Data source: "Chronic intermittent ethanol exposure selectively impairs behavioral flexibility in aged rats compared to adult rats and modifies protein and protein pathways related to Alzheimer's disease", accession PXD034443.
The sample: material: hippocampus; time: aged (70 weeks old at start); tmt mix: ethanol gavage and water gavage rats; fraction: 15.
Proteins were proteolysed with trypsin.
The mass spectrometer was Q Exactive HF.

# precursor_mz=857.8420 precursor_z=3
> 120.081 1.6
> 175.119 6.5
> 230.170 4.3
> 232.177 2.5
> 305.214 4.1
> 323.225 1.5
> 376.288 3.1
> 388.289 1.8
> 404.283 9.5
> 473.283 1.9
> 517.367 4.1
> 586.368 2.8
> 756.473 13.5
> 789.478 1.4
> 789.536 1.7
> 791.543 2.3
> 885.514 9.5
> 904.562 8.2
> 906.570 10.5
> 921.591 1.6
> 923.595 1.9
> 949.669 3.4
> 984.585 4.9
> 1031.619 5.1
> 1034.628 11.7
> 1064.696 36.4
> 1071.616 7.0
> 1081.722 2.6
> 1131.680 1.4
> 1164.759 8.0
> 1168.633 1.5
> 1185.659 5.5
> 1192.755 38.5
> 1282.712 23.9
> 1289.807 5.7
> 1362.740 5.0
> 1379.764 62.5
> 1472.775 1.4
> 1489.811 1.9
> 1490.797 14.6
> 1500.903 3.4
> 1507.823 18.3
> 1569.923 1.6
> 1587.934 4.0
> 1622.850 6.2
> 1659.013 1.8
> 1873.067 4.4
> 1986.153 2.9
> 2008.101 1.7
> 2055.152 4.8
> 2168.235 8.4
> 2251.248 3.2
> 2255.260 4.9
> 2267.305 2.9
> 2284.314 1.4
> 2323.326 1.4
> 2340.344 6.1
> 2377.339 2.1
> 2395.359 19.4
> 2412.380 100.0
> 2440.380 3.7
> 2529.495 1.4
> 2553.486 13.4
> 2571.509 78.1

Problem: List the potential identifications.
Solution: [TMTpro]-VLK[TMTpro]DQPPNSVEGLLNALR
Probability: 0.99
Lower-ranked matches: none found

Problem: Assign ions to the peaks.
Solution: y1 175.119, intact tag 305.214, a1 376.288, b1 404.283, y4 473.283, b2 517.367, y5 586.368, y7 756.473, internal LK[TMTpro]DQ 789.478, y8 885.514, b3 949.669, y9 984.585, b4 1064.696, y10 1071.616, a5 1164.759, y11-NH3 1168.633, y11 1185.659, b5 1192.755, y12 1282.712, b6 1289.807, y13-NH3 1362.740, y13 1379.764, y14-H2O 1489.811, y14-NH3 1490.797, b8 1500.903, y14 1507.823, b9-H2O 1569.923, b9 1587.934, y15 1622.850, b12 1873.067, b13 1986.153, y16 2055.152, y17 2168.235, b16-NH3 2267.305, b16 2284.314, precursor 2571.509

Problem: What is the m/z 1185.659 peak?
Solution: The m/z 1185.659 peak is y11, meaning the last 11 residues (NSVEGLLNALR), charge 1+.

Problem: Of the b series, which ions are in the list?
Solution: b1, b2, b3, b4, b5, b6, b8, b9, b12, b13 and b16.

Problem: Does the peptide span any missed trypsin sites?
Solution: Yes; the enzyme missed 1, after K3.